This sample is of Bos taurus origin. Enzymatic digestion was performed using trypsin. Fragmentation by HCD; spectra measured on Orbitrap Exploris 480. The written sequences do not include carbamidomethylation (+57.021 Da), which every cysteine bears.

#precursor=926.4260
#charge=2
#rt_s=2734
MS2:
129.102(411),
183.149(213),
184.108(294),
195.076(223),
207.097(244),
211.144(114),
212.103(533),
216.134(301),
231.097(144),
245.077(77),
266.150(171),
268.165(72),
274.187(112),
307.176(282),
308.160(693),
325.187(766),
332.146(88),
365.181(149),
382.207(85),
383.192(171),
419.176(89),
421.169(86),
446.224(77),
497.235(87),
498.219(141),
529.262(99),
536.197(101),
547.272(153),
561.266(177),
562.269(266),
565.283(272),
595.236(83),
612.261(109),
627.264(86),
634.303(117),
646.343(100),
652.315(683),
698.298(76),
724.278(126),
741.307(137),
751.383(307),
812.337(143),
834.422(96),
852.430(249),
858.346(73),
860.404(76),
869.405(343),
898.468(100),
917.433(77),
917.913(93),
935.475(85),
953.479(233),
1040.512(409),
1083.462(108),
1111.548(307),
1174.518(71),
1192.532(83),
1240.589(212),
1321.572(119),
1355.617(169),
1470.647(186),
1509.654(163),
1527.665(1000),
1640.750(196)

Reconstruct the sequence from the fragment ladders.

Precursor m/z 926.4260, charge 2+, neutral mass 1850.837 Da.

y ions read from the C-terminal end; the starting point is water plus a proton (19.018):
y2 207.097: +188.079 = possibly G + M, or S + T
y 565.283: +358.186 = a stretch of undetermined residues
y 652.315: +87.032 = S
y 751.383: +99.068 = V
y 852.430: +101.047 = T
y 953.479: +101.049 = T
y 1040.512: +87.033 = S
y 1111.548: +71.036 = A
y 1240.589: +129.041 = E
y 1355.617: +115.028 = D
y 1470.647: +115.030 = D
y 1527.665: +57.018 = G
y 1640.750: +113.085 = L/I
From the final y ion to the full peptide (MH+): 211.09 = possibly N + P

Take a proton (1.007) as the start and read the b series from the N-terminus:
b2 212.103: +211.096 = possibly N + P
b3 325.187: +113.084 = L/I
b4 382.207: +57.020 = G
b5 497.235: +115.028 = D
b6 612.261: +115.026 = D
b7 741.307: +129.046 = E
b8 812.337: +71.030 = A

These singly charged ions give only part of the sequence: [211.096 Da]LGDDEASTTVS[358.186 Da][188.079 Da]. I and L are not distinguished.

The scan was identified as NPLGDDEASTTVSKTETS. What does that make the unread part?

211.096: NP, 211.096 by calculation
358.186: KTE, 358.185 by calculation
188.079: TS, 188.080 by calculation
Calculated mass 1850.838 Da; observed 1850.837 Da.

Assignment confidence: very strong
Peak identities: 207.10 = y(2), 565.28 = y(5), 652.32 = y(6), 751.38 = y(7), 852.43 = y(8), 953.48 = y(9), 1040.51 = y(10), 1111.55 = y(11), 1240.59 = y(12), 1355.62 = y(13), 1470.65 = y(14), 1527.67 = y(15), 1640.75 = y(16), 869.41 = y(17)^2, 212.10 = b(2), 325.19 = b(3), 382.21 = b(4), 497.24 = b(5), 612.26 = b(6), 741.31 = b(7), 812.34 = b(8), 419.18 = y(4)-H2O, 547.27 = y(5)-H2O, 634.30 = y(6)-H2O, 834.42 = y(8)-H2O, 935.48 = y(9)-H2O, 1509.65 = y(15)-H2O, 860.40 = y(17)-H2O^2, 195.08 = b(2)-NH3, 307.18 = b(3)-H2O, 308.16 = b(3)-NH3, 365.18 = b(4)-NH3, 595.24 = b(6)-NH3, 724.28 = b(7)-NH3, 1083.46 = b(11)-H2O, 184.11 = a(2), 917.91 = precursor-NH3^2, 183.15 = internal PL-CO, 211.14 = internal PL, 216.13 = internal SK, 231.10 = internal TE, 245.08 = internal DE, 268.17 = internal PLG, 332.15 = internal TET, 383.19 = internal PLGD, 446.22 = internal SKTE, 498.22 = internal PLGDD, 627.26 = internal PLGDDE